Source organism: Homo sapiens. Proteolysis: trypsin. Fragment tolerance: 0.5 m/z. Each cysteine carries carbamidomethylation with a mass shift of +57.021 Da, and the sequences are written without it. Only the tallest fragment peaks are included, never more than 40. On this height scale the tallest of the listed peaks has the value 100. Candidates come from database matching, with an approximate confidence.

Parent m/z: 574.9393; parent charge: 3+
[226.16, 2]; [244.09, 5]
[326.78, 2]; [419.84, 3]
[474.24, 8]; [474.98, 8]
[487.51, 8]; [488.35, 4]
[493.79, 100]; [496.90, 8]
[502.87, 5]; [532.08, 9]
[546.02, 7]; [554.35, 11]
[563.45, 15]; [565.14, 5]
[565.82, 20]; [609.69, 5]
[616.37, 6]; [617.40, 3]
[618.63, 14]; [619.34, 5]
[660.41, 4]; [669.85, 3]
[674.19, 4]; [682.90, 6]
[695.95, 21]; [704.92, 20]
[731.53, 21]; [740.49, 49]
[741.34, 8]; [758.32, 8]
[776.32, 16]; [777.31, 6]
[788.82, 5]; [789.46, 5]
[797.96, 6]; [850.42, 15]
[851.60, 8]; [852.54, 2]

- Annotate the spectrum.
  y(5)	487.51
y(6) +E	616.37
y(8) +PH	850.42
y(9)++ +P	474.24
y(10)++ +G	502.87
y(16)+++	532.08
b(8)	776.32
b(11)++ +PPH	554.35
b(12)++ +E	618.63
b(14)++ +TA	704.92
b(15)++ +A	740.49
y(2)-H2O	226.16
b(8)-H2O	758.32
b(14)-H2O++	695.95
y(15)+++ or y(10)-H2O++	493.79
y(6) isotope	617.40
b(8) isotope	777.31
y(8) isotope	851.60

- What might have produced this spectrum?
  EDGRSSSGPPHETAAPK
Certainty: firm

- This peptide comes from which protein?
  Nuclear receptor corepressor 2 (NCOR2, Q9Y618), residues 1292 to 1308.

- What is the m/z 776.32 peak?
  The ion b(8) gives the peak at m/z 776.32; it corresponds to the first 8 residues (EDGRSSSG), charge 1+.

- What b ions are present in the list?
  b8, b11, b12, b14 and b15.